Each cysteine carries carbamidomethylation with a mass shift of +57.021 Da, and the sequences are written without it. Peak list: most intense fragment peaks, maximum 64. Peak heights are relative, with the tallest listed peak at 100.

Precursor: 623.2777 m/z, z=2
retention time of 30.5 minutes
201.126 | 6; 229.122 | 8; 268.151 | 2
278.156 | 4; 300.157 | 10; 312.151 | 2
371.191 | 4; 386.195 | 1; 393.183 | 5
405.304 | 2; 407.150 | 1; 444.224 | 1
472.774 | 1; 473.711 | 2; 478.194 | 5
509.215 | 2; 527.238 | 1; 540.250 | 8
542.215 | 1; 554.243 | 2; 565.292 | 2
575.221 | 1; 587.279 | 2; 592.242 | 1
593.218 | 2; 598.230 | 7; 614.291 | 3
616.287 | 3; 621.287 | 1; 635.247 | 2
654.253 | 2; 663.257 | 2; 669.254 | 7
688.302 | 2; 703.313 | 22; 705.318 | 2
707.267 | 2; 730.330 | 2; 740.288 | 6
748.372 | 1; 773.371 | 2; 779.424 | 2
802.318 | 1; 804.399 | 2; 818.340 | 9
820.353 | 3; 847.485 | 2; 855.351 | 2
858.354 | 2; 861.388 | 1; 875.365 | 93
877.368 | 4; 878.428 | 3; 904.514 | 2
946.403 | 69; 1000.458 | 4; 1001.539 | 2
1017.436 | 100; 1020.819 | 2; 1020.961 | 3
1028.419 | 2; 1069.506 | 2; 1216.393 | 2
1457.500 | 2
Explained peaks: y2 (278.156) | y3 (393.183) | y4 (540.250) | y5 (703.313) | y6 (818.340) | y7 (875.365) | y8 (946.403) | y8(2+) (473.711) | y9 (1017.436) | y9(2+) (509.215) | b2 (229.122) | b3 (300.157) | b4 (371.191) | y7-NH3 (858.354) | b7-H2O (688.302) | a2 (201.126)
Best candidate: DIAAGDYFDMK
Posterior probability: 0.99
Modifications: none
Mass error: +2.0 ppm
Bond coverage: 8 of 10
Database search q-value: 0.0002
Order not shown by the fragments: D1-I2, M10-K11

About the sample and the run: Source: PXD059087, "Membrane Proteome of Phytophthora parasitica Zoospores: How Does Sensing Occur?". The sample comes from Phytophthora nicotianae. The sample: material: zoospore flagella membrane fraction; time: zoospore stage; medium: V8 liquid medium, then 2% water agar for 7 days, zoospores released in water; extract: membrane-enriched (Mem-PER), SDS-PAGE gel band in-gel tryptic digest. For digestion, trypsin was used. Instrument used: timsTOF Pro.